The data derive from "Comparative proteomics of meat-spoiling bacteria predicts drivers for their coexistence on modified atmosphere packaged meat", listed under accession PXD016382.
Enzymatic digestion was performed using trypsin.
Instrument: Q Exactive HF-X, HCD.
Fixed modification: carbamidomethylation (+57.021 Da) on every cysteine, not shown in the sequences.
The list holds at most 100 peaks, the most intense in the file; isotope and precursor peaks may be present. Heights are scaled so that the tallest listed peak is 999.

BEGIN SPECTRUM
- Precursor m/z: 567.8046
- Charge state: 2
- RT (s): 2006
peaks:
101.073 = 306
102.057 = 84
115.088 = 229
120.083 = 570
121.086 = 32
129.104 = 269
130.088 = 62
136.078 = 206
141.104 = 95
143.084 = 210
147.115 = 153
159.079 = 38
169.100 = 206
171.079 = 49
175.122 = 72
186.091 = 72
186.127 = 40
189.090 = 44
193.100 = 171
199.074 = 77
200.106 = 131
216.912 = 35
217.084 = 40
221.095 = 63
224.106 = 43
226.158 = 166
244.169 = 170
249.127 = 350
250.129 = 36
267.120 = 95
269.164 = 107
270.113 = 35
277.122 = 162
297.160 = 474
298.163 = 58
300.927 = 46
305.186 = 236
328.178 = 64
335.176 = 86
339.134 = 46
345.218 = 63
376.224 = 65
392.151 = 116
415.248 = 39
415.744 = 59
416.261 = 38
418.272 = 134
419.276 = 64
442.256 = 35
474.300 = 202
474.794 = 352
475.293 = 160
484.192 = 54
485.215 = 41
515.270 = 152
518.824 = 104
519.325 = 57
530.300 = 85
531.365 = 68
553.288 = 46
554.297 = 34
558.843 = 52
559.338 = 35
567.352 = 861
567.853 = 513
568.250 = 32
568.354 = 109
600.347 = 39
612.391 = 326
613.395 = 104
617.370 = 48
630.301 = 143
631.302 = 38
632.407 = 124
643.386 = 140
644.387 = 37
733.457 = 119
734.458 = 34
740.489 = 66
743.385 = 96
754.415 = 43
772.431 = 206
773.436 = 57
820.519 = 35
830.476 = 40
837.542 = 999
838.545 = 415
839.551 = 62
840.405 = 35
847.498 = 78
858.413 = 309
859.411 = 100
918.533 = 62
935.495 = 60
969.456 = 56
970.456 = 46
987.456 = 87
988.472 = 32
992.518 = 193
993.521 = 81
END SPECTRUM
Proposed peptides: {"AAGYEINATPK": "probable"}
PTMs: none | Molecular formula: C50H79N13O17 | Theoretical neutral mass: 1133.5717 Da | Precursor error: +20.2 ppm | Bonds covered: 9 of 10 | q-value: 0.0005 | Order not shown by the fragments: none
Explained peaks:
- immonium E, 102.057
- a2, 115.088
- y1-H2O, 129.104
- y1-NH3, 130.088
- immonium Y, 136.078
- b2, 143.084
- y1, 147.115
- b3, 200.106
- y2-H2O, 226.158
- y2, 244.169
- y3, 345.218
- y4, 416.261
- y5, 530.300
- y6, 643.386
- y6 13C, 644.387
- y7-H2O, 754.415
- y7, 772.431
- y7 13C, 773.436
- y8, 935.495
- y9, 992.518
- y9 13C, 993.521